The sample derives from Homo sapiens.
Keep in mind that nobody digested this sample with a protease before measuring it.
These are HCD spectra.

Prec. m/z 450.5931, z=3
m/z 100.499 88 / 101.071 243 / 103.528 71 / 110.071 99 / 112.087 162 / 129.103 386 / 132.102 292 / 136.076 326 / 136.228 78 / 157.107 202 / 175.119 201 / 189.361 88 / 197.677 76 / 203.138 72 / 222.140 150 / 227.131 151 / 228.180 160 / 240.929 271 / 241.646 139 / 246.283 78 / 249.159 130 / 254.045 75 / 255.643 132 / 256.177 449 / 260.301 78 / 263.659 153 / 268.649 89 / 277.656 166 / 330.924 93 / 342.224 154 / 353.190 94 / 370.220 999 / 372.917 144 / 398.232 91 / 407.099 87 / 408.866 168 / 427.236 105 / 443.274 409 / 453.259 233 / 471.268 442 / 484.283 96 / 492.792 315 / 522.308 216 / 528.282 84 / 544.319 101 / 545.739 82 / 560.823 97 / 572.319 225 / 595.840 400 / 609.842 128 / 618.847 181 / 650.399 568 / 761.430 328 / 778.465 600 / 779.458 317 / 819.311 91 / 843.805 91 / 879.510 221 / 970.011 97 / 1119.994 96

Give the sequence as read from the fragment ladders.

From precursor m/z 450.5931 and charge 3+, the neutral mass comes to 1348.757 Da.

y series, read from the C-terminus, starting from water plus a proton (19.018):
y1 132.102: +113.084 = L/I
y2 203.138: +71.036 = A
y4 522.308: +319.170 = a gap that could be R + Y
y5 650.399: +128.091 = K
y6 778.465: +128.066 = Q
y7 879.510: +101.045 = T
Interval from the last y ion to the full peptide (MH+): 470.25 = a gap, left open

b series, N-terminal residue first, counted from a proton (1.007):
b2 256.177: +255.170 = a gap that could be R + V
b3 370.220: +114.043 = N
b4 471.268: +101.048 = T
b5 572.319: +101.051 = T

Sequence with mass gaps: [gap 255.170]NTTQK[gap 319.170]AL. Any L could be I.

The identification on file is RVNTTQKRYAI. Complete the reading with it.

RV accounts for the 255.170 gap (calc. 255.170).
RY accounts for the 319.170 gap (calc. 319.164).
Peptide mass: 1348.758 Da (calculated).

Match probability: 0.99
Fragment assignments: y1 132.102 | y2 203.138 | y4 522.308 | y5 650.399 | y6 778.465 | y7 879.510 | b2 256.177 | b3 370.220 | b4 471.268 | b5 572.319 | b8++ 492.792 | b10++ 609.842 | y6-NH3 761.430 | b3-NH3 353.190 | b4-H2O 453.259 | b4-H2O++ 227.131 | b5-H2O++ 277.656 | b8-NH3++ 484.283 | a2 228.180 | a3 342.224 | a4 443.274 | a5 544.319 | immonium Q 101.071 | immonium R-NH3 112.087 | immonium Y 136.076